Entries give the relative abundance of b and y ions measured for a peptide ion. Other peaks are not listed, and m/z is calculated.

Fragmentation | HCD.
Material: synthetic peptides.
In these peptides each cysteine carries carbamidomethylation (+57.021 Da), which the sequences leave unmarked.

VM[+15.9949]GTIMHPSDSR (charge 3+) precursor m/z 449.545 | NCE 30
175.119 49 y1
247.111 84 b2
262.151 778 y2
281.135 231 y5^2
304.133 7 b3
349.664 142 y6^2
377.178 37 y3
405.180 11 b4
415.185 61 y7^2
464.210 107 y4
471.727 51 y8^2
518.264 14 b5
522.251 83 y9^2
543.241 44 b10^2
550.761 317 y10^2
561.263 999 y5
624.279 226 y11^2
649.305 10 b6
698.322 339 y6
829.362 233 y7
942.446 50 y8
1043.494 9 y9
1100.515 11 y10

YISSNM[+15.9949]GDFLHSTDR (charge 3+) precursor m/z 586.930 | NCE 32
175.119 300 y1
277.155 299 b2
290.146 53 y2
308.146 83 y5^2
364.187 39 b3
364.688 22 y6^2
391.194 167 y3
438.222 49 y7^2
478.226 619 y4
495.736 17 y8^2
524.246 154 y9^2
597.764 198 y10^2
615.284 655 y5
654.786 268 y11^2
698.302 215 y12^2
728.369 246 y6
741.818 999 y13^2
798.360 61 y14^2
875.437 289 y7
990.464 110 y8
1047.485 358 y9
1194.521 48 y10

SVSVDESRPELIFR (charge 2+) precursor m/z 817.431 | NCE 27
175.119 443 y1
187.108 94 b2
274.140 52 b3
322.187 42 y2
435.271 51 y3
509.296 450 y8^2
548.355 307 y4
573.817 999 y9^2
680.865 44 y11^2
774.451 395 y6
860.411 212 b8
1086.506 248 b10
1199.590 55 b11
1312.674 127 b12
1459.743 187 b13

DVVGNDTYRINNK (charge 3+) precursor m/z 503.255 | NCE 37
147.113 448 y1
215.103 999 b2
261.156 318 y2
375.199 178 y3
454.751 220 y7^2
488.283 82 y4
512.265 101 y8^2
569.286 210 y9^2
597.797 732 y10^2
624.304 137 b11^2
644.384 185 y5
647.331 320 y11^2
807.447 310 y6
908.495 385 y7
1020.474 73 b9
1023.522 315 y8
1137.565 135 y9
1194.586 320 y10

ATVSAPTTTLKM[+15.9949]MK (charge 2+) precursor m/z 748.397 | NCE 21
147.113 33 y1
359.193 50 b4
430.230 138 b5
533.785 144 y9^2
553.284 41 y4
569.304 54 y10^2
612.820 264 y11^2
662.354 379 y12^2
1066.563 999 y9
1137.601 65 y10
1224.633 63 y11

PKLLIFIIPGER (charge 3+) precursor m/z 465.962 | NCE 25
175.119 16 y1
229.622 260 y4^2
286.164 40 y5^2
356.741 30 b6^2
361.183 46 y3
413.283 73 b7^2
452.323 18 b4
458.236 999 y4
565.407 30 b5
571.320 155 y5
684.404 58 y6
712.476 218 b6
825.560 426 b7
938.644 48 b8

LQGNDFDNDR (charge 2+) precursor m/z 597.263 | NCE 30
175.119 70 y1
242.150 365 b2
290.146 26 y2
299.171 53 b3
404.189 82 y3
413.214 17 b4
519.216 140 y4
528.241 13 b5
540.721 134 y9^2
666.284 164 y5
781.311 95 y6
895.354 82 y7
952.375 999 y8
1080.434 28 y9

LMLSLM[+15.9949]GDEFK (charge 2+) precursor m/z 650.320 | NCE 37
147.113 158 y1
245.132 999 b2
294.181 319 y2
358.216 60 b3
371.657 11 y6^2
423.224 194 y3
428.199 44 y7^2
445.248 39 b4
528.258 10 y9^2
538.251 111 y4
595.272 517 y5
742.308 368 y6
855.392 209 y7
942.424 622 y8
1055.508 348 y9
1186.548 53 y10

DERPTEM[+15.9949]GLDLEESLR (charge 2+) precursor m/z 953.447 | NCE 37
175.119 816 y1
245.077 198 b2
288.203 83 y2
375.235 511 y3
401.178 485 b3
504.278 357 y4
728.321 127 b6
746.404 999 y6
861.431 249 y7
895.933 114 y15^2
1031.537 291 y9
1160.489 99 b10